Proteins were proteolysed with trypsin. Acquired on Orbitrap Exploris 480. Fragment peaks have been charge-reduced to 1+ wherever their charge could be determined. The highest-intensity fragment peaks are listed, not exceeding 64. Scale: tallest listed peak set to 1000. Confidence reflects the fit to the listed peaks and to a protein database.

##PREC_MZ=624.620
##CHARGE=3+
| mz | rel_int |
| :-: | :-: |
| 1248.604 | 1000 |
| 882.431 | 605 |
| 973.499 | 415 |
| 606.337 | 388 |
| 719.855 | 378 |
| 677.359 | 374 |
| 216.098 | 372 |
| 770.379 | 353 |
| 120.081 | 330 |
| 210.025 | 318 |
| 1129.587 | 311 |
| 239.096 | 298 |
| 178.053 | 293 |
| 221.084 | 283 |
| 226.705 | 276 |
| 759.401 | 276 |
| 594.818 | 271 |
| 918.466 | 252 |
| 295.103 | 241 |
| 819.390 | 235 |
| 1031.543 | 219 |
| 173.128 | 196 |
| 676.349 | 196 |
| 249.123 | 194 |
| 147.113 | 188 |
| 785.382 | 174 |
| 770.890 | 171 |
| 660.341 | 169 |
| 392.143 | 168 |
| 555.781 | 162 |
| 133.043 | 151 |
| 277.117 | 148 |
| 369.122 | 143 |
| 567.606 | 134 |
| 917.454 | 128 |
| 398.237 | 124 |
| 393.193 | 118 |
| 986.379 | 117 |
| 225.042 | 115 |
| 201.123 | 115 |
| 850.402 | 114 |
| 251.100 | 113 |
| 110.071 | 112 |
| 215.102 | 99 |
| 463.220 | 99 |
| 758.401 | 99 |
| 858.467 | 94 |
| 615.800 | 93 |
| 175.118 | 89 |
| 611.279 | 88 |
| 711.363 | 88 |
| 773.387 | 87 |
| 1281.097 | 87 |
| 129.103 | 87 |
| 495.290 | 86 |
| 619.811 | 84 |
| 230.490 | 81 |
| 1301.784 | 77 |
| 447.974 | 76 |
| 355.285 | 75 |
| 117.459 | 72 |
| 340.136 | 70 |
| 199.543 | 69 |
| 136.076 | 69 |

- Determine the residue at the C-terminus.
  Arginine, R.

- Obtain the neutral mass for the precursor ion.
  1870.838 Da, obtained as 3 × (m/z − 1.00728).

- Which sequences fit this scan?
  GDC(cam)TSLQSQHHLEGFR (confidence 99%)

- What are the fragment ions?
  y12++ at 719.855; y13++ at 770.379; imm(F) at 120.081; y11++ at 676.349; y9++ at 555.781; imm(C(cam)) at 133.043; y14++ at 850.402; imm(H) at 110.071; y6 at 758.401; y1 at 175.118; y12-NH3++ at 711.363; y10++ at 619.811

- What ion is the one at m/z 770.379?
  The ion y13++ accounts for m/z 770.379: the last 13 residues (TSLQSQHHLEGFR), charge 2+.

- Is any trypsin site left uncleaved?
  Missed sites: 0.

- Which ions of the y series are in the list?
  y1, y6, y9, y10, y11, y12, y13 and y14.